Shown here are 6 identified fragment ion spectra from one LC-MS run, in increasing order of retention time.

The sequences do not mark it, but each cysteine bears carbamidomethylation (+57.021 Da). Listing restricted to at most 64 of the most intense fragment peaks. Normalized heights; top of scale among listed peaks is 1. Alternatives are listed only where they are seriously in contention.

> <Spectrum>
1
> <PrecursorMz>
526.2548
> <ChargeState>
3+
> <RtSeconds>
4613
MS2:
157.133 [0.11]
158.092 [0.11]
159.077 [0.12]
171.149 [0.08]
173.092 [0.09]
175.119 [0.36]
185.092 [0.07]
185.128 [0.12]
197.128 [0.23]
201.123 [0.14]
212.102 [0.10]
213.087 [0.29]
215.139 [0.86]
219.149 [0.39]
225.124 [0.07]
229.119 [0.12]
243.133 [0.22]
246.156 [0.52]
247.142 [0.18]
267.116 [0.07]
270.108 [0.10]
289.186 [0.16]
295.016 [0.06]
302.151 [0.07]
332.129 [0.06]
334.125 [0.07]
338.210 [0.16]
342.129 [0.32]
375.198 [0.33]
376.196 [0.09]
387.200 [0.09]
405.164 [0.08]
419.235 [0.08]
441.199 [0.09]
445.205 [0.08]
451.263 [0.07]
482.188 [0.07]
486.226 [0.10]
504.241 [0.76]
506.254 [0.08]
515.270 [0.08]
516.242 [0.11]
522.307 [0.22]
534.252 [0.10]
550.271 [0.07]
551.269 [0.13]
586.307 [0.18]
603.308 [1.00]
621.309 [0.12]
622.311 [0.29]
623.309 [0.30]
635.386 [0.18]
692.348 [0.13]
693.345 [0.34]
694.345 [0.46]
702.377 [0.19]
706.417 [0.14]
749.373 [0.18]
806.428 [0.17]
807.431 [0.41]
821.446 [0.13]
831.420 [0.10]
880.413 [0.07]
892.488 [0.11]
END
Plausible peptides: {"FVESAPDEVVEEAR": "99%"}
Formula: C68H105N17O26
Protein match: Valine--tRNA ligase (valS, Q5LP30)
Residues whose order the peaks leave open: F1-V2, E3-A5, P6-D7
Fragment assignments:
* 175.119 = y1
* 246.156 = y2
* 375.198 = y3
* 504.241 = y4
* 603.308 = y5
* 702.377 = y6
* 831.420 = y7
* 247.142 = b2
* 534.252 = b5
* 158.092 = y1-NH3
* 486.226 = y4-H2O
* 445.205 = b4-H2O
* 516.242 = b5-H2O
* 219.149 = a2
* 342.129 = PDE internal
* 441.199 = PDEV internal

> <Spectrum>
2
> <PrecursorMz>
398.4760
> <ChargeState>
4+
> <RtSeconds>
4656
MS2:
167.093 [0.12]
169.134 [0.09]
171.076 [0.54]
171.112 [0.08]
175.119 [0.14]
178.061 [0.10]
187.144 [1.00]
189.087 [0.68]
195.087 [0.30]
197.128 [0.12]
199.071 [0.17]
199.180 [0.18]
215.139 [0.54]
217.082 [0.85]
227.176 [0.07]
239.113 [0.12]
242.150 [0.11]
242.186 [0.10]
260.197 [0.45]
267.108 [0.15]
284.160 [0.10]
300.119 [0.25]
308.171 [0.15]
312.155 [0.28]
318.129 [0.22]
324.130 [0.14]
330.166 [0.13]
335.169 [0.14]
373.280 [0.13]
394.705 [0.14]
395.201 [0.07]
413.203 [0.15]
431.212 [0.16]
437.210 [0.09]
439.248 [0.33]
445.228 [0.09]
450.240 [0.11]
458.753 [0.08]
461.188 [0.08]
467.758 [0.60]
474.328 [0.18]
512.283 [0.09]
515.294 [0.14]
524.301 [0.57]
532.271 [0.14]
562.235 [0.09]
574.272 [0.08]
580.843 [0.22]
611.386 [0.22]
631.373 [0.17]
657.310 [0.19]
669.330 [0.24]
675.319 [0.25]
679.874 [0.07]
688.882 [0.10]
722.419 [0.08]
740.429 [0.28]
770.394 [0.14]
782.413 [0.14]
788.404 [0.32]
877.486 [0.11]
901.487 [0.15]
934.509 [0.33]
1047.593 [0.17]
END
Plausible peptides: {"ITDTLLGHEHTLLK": "99%"}
Formula: C71H119N19O22
Protein match: Tellurite resistance protein (SPO2986, Q5LP64)
Residues whose order the peaks leave open: I1-T2, L13-K14
Fragment assignments:
* 260.197 = y2
* 373.280 = y3
* 187.144 = y3++
* 474.328 = y4
* 611.386 = y5
* 740.429 = y6
* 877.486 = y7
* 439.248 = y7++
* 934.509 = y8
* 467.758 = y8++
* 1047.593 = y9
* 524.301 = y9++
* 580.843 = y10++
* 688.882 = y12++
* 215.139 = b2
* 330.166 = b3
* 431.212 = b4
* 242.186 = y2-H2O
* 722.419 = y6-H2O
* 458.753 = y8-H2O++
* 515.294 = y9-H2O++
* 679.874 = y12-H2O++
* 197.128 = b2-H2O
* 312.155 = b3-H2O
* 413.203 = b4-H2O
* 167.093 = GH-CO internal
* 171.112 = LG internal
* 189.087 = TD-CO internal
* 195.087 = GH internal
* 199.071 = TD-H2O internal
* 199.180 = LL-CO internal
* 217.082 = TD internal
* 227.176 = LL internal
* 239.113 = HT internal
* 267.108 = HE internal
* 300.119 = TDT-H2O internal
* 308.171 = LGH internal
* 318.129 = TDT internal
* 324.130 = GHE internal
* 461.188 = GHEH internal

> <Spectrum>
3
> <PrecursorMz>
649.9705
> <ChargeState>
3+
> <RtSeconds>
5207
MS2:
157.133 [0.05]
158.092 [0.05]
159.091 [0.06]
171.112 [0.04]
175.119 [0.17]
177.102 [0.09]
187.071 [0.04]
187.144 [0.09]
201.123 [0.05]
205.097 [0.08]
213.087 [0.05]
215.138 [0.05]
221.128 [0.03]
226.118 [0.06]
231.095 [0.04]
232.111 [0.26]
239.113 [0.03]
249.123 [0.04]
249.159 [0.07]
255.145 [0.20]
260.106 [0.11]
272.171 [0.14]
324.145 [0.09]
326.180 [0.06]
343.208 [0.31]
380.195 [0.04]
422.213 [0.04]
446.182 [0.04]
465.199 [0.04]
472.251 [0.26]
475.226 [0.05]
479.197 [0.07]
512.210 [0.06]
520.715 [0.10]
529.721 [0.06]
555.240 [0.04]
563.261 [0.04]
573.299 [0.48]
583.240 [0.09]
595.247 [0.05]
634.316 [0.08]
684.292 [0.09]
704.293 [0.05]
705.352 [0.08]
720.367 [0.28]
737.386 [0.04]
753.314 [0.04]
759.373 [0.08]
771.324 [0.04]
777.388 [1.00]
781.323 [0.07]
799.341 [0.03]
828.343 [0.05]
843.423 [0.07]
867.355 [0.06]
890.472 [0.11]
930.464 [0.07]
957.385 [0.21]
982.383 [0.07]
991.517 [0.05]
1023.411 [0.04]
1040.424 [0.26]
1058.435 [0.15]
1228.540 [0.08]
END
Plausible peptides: {"CVWHTSGETLGFTEAPR": "99%"}
Formula: C85H126N24O27S
Protein match: Methyltransferase FkbM domain-containing protein (SPO1725, Q5LSP0)
Residues whose order the peaks leave open: C1-V2
Fragment assignments:
* 175.119 = y1
* 272.171 = y2
* 343.208 = y3
* 472.251 = y4
* 573.299 = y5
* 720.367 = y6
* 777.388 = y7
* 890.472 = y8
* 991.517 = y9
* 260.106 = b2
* 446.182 = b3
* 583.240 = b4
* 684.292 = b5
* 771.324 = b6
* 828.343 = b7
* 957.385 = b8
* 479.197 = b8++
* 1058.435 = b9
* 529.721 = b9++
* 1228.540 = b11
* 158.092 = y1-NH3
* 255.145 = y2-NH3
* 326.180 = y3-NH3
* 759.373 = y7-H2O
* 380.195 = y7-H2O++
* 753.314 = b6-H2O
* 1040.424 = b9-H2O
* 520.715 = b9-H2O++
* 232.111 = a2
* 171.112 = LG internal
* 177.102 = GF-CO internal
* 187.071 = GE internal
* 187.144 = TL-CO internal
* 205.097 = GF internal
* 215.138 = TL internal
* 221.128 = FT-CO internal
* 239.113 = HT internal
* 249.123 = FT internal
* 324.145 = WH internal
* 159.091 = immonium W

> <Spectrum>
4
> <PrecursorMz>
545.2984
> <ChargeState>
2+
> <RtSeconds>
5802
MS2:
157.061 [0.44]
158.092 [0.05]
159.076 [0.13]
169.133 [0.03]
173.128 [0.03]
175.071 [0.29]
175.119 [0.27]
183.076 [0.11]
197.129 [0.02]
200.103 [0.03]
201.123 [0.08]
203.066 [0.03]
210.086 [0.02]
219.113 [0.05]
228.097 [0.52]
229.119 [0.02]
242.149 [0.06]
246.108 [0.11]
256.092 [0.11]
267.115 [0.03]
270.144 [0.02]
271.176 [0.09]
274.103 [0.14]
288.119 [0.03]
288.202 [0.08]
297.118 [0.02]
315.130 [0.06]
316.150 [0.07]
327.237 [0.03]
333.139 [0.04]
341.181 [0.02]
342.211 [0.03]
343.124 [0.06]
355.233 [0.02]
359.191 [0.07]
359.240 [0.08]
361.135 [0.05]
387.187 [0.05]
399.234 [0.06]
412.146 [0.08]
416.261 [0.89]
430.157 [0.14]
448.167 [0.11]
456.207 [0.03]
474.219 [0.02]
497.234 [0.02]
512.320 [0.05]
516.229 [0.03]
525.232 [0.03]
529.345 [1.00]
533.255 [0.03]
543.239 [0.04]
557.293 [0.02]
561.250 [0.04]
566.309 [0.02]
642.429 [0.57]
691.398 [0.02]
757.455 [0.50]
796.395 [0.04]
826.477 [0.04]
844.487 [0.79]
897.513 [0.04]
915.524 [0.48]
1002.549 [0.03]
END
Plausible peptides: {"SSASDILGALR": "99%"}
Formula: C45H80N14O17
Protein match: Amidase family protein (SPO2583, Q5LQB0)
Residues whose order the peaks leave open: none
Fragment assignments:
* 175.119 = y1
* 288.202 = y2
* 359.240 = y3
* 416.261 = y4
* 529.345 = y5
* 642.429 = y6
* 757.455 = y7
* 844.487 = y8
* 915.524 = y9
* 1002.549 = y10
* 175.071 = b2
* 246.108 = b3
* 333.139 = b4
* 448.167 = b5
* 561.250 = b6
* 158.092 = y1-NH3
* 271.176 = y2-NH3
* 342.211 = y3-NH3
* 399.234 = y4-NH3
* 512.320 = y5-NH3
* 826.477 = y8-H2O
* 897.513 = y9-H2O
* 157.061 = b2-H2O
* 228.097 = b3-H2O
* 315.130 = b4-H2O
* 430.157 = b5-H2O
* 543.239 = b6-H2O
* 533.255 = a6
* 159.076 = SA internal
* 201.123 = DI-CO internal
* 203.066 = SD internal
* 229.119 = DI internal
* 242.149 = LGA internal
* 256.092 = ASD-H2O internal
* 274.103 = ASD internal
* 316.150 = SDI internal
* 355.233 = ILGA internal
* 361.135 = SASD internal
* 387.187 = ASDI internal

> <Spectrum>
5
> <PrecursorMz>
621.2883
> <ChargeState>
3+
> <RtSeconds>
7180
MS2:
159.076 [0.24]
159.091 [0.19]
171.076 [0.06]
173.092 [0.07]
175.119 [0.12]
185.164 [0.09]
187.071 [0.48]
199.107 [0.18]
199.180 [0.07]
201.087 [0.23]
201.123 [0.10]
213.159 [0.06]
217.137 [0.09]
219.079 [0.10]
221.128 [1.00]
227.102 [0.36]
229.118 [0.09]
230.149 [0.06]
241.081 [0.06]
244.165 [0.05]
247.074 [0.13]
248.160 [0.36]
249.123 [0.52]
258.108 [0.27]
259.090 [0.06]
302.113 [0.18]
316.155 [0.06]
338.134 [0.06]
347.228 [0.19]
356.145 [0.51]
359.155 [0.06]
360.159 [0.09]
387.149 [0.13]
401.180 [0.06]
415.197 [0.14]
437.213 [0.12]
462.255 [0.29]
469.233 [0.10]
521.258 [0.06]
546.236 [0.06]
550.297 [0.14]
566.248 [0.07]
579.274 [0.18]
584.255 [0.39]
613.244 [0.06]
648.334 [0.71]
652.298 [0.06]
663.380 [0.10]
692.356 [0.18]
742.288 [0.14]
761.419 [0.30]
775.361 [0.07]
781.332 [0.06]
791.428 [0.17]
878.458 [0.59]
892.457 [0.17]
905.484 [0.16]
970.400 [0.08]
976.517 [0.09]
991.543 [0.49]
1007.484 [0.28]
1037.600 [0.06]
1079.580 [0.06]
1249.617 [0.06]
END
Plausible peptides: {"GEAEPEEIDMLWDVTK": "99%"}
Formula: C81H124N18O30S
Protein match: NADH-quinone oxidoreductase subunit F (nuoF, Q5LPS2)
Residues whose order the peaks leave open: G1-E2, P5-E6, T15-K16
Fragment assignments:
* 248.160 = y2
* 347.228 = y3
* 462.255 = y4
* 648.334 = y5
* 761.419 = y6
* 892.457 = y7
* 1007.484 = y8
* 1249.617 = y10
* 187.071 = b2
* 258.108 = b3
* 387.149 = b4
* 613.244 = b6
* 742.288 = b7
* 970.400 = b9
* 230.149 = y2-H2O
* 316.155 = y5-NH3++
* 159.076 = a2
* 359.155 = a4
* 338.134 = EPE-H2O internal
* 356.145 = EPE internal
* 360.159 = IDM internal
* 401.180 = WDV internal
* 415.197 = LWD internal
* 546.236 = DMLW internal
* 584.255 = PEEID internal
* 159.091 = immonium W

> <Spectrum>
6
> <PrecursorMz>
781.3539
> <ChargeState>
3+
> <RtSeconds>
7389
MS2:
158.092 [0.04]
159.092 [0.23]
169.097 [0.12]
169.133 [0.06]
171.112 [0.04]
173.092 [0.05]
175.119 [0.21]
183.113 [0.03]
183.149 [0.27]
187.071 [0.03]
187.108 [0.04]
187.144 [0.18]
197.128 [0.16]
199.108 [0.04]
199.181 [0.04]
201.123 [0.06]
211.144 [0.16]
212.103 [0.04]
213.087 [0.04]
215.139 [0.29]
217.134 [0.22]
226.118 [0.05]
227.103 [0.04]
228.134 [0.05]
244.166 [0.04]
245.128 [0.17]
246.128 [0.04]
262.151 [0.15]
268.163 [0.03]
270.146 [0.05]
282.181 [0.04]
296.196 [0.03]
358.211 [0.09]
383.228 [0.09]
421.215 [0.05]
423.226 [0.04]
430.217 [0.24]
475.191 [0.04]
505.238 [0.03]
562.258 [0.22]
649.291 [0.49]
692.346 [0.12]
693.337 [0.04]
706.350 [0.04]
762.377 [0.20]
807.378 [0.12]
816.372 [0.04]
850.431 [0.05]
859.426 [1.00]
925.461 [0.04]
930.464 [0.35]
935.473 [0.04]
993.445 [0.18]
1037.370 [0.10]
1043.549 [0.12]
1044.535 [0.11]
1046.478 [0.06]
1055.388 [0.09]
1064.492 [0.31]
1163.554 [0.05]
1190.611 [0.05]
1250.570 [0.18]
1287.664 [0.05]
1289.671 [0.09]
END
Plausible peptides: {"SSWNSDACFPFIAPLSGGGESR": "99%"}
Formula: C102H148N28O34S
Protein match: Dienelactone hydrolase family protein (HW564_19440, A0A850LM02)
Residues whose order the peaks leave open: S1-N4, S5-F9, G18-E20
Fragment assignments:
* 175.119 = y1
* 262.151 = y2
* 505.238 = y5
* 562.258 = y6
* 649.291 = y7
* 762.377 = y8
* 859.426 = y9
* 430.217 = y9++
* 930.464 = y10
* 1043.549 = y11
* 1190.611 = y12
* 1287.664 = y13
* 475.191 = b4
* 1055.388 = b9
* 158.092 = y1-NH3
* 421.215 = y9-H2O++
* 1037.370 = b9-H2O
* 169.097 = AP internal
* 183.113 = LS-H2O internal
* 183.149 = PL-CO internal
* 187.071 = DA internal
* 201.123 = LS internal
* 211.144 = PL internal
* 217.134 = FP-CO internal
* 245.128 = FP internal
* 282.181 = IAP internal
* 358.211 = PFI internal
* 159.092 = immonium W

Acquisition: The study covers Alteromonas macleodii and Ruegeria pomeroyi DSS-3. Sample details: strain: DSS-3; material: cells; medium: acetate. The digest was prepared with trypsin. Instrument: Orbitrap Fusion.